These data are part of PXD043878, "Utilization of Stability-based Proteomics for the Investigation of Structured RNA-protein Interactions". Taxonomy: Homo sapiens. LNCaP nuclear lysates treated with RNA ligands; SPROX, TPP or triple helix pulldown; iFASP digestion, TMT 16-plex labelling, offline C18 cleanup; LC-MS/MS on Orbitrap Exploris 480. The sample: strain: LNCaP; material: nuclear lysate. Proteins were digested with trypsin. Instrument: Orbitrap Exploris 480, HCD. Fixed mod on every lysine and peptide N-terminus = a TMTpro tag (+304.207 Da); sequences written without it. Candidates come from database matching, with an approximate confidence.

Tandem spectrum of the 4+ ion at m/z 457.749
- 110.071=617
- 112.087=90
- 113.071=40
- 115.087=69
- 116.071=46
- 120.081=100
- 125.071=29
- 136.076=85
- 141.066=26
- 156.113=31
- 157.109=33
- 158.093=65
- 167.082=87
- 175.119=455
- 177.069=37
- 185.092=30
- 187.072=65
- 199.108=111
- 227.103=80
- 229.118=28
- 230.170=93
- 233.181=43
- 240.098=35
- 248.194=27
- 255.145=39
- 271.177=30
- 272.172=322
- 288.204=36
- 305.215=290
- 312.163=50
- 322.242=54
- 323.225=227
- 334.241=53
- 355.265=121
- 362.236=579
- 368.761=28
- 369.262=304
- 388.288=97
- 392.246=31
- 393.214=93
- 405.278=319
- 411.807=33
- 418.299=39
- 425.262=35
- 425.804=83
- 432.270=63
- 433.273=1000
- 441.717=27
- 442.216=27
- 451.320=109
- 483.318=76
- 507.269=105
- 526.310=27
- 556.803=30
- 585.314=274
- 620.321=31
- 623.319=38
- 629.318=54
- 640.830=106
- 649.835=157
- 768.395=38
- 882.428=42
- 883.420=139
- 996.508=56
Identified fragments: 433.273 b2; 110.071 H immonium; 362.236 b1; 175.119 y1; 405.278 a2; 305.215 whole tag; 585.314 y10++; 649.835 y11++; 883.420 y7-NH3; 199.108 PE-CO internal; 640.830 y11-H2O++; 507.269 y8++; 393.214 y6++; 112.087 R-NH3 immonium; 227.103 PE internal; 158.093 y1-NH3; 187.072 EG internal; 996.508 y8-NH3; 629.318 y5; 334.241 a1; 882.428 y7-H2O; 255.145 y4-NH3++; 768.395 y6-NH3; 288.204 y2; 425.262 y3; 157.109 y1-H2O; 271.177 y2-NH3; 556.803 y9++; 229.118 ID internal; 442.216 y7-NH3++; 526.310 y4; 441.717 y7-H2O++
Rank 1: GAPEGVIDRCTHIR
Est. probability: 99%
Also possible: -
Mods: only the fixed ones
Formula: C71[13C]7H131N23[15N]2O23S
Share of listed intensity explained: 67%
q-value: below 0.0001
Order not shown by the fragments: I7-D8